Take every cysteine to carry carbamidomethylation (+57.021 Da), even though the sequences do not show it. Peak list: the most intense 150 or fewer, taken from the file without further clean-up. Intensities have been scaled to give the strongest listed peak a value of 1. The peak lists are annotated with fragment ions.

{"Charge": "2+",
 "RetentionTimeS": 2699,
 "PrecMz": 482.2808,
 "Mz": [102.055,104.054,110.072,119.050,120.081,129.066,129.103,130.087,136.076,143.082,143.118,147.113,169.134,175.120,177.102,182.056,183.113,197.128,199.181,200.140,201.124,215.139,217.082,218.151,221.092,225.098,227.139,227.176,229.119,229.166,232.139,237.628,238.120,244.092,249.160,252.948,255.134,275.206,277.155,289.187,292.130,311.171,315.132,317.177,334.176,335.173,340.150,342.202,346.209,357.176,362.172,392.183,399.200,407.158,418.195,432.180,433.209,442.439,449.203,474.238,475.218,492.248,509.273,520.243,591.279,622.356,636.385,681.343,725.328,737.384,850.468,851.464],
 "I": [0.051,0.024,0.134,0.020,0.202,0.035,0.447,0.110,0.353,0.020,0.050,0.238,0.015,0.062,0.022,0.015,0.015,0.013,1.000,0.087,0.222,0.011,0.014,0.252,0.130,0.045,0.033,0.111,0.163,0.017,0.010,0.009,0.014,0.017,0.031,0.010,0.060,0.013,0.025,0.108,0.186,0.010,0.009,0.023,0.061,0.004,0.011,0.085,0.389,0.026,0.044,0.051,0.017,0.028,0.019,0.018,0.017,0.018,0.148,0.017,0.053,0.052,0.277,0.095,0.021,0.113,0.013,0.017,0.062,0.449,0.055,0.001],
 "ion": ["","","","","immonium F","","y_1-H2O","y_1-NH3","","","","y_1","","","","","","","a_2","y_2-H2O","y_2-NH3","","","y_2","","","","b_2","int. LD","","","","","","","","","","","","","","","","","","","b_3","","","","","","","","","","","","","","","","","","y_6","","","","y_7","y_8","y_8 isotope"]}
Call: LLDGSIFAK
Chance of being right: 0.98
Formula: C45H74N10O13 | Theoretical neutral mass: 962.5437 Da | Matched intensity: 54% | Backbone bonds with an ion: 5 of 8 | Observed mass: 962.547 Da | Stretches of unproven order: G4-F7

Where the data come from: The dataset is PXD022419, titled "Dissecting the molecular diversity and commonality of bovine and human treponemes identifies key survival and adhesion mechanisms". Sample conditions: material: cell pellet. Digestion was done with trypsin. Which instrument? Q Exactive.